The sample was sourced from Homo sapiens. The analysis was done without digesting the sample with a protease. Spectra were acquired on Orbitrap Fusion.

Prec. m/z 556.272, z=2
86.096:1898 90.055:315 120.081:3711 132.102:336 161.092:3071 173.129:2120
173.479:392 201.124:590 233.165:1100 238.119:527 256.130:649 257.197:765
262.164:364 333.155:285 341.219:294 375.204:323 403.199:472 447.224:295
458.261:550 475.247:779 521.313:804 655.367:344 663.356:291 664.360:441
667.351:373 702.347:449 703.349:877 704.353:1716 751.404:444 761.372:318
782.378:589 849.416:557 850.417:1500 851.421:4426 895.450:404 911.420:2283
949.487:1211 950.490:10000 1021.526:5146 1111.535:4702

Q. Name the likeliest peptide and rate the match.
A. SLEDFMEKL - firm

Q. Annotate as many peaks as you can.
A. 132.102 y1, 667.351 y5, 782.378 y6, 911.420 y7, 201.124 b2, 173.129 a2, 1111.535 prec, 86.096 Imm-L/I, 120.081 Imm-F

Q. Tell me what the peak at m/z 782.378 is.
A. m/z 782.378 is assigned as y6, that is, the last 6 residues (DFMEKL), charge 1+.

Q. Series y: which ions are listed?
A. y1, y5, y6 and y7.

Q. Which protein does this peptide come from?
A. GDP-fucose protein O-fucosyltransferase 1 (POFUT1, Q9H488), residues 104 to 112.

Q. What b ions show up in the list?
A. b2.